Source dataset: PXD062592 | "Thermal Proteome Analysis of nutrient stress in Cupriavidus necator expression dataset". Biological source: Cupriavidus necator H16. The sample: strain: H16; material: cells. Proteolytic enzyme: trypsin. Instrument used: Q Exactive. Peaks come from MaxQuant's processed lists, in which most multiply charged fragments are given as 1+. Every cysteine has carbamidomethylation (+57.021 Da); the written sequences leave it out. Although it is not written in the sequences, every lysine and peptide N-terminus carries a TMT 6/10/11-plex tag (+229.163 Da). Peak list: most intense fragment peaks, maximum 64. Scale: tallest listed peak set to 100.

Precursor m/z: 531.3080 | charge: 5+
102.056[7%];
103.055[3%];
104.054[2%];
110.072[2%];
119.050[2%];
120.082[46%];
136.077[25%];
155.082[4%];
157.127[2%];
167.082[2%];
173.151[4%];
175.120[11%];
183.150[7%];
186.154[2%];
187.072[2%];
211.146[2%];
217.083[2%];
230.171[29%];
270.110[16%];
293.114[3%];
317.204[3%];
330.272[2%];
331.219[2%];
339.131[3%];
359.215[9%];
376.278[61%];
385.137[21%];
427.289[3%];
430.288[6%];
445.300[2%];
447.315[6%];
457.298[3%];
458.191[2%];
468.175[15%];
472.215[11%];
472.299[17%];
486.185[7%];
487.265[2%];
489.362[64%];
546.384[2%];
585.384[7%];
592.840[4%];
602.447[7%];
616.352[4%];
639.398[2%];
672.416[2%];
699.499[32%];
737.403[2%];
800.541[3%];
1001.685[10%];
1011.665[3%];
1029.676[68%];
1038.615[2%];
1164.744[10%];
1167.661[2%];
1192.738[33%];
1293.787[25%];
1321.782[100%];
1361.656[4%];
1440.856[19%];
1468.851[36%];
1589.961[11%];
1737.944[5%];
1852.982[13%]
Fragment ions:
376.28: y1 +K
489.36: y2 +I
602.45: y3 +I
699.50: y4 +P
800.54: y5 +T
592.84: y9^2+
359.22: b1 +E
472.30: b2 +L
585.38: b3 +L
672.42: b4 +S
1029.68: b5 +K
1192.74: b6 +Y
1321.78: b7 +E
1468.85: b8 +F
1737.94: b11 +PGD
1852.98: b12 +D
1167.66: y9-NH3
1011.67: b5-H2O
331.22: a1
1001.69: a5
1164.74: a6
1293.79: a7
1440.86: a8
155.08: internal PG
183.15: internal PI-CO
211.15: internal PI
217.08: internal DT
270.11: internal PGD
293.11: internal YE
385.14: internal PGDD
427.29: internal SK-H2O
445.30: internal SK
486.19: internal PGDDT
737.40: internal SKYE
102.06: immonium E
120.08: immonium F
136.08: immonium Y
230.17: tag ion
Candidates, best first:
* ELLSKYEFPGDDTPIIK (99%)
Elemental formula: C115[13C]12H201N22[15N]3O35
Theoretical neutral mass: 2651.5031 Da
Precursor mass error: +0.2 ppm
Bonds covered: 14 of 16
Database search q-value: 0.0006
Organism: Cupriavidus necator
Measured neutral mass: 2651.504 Da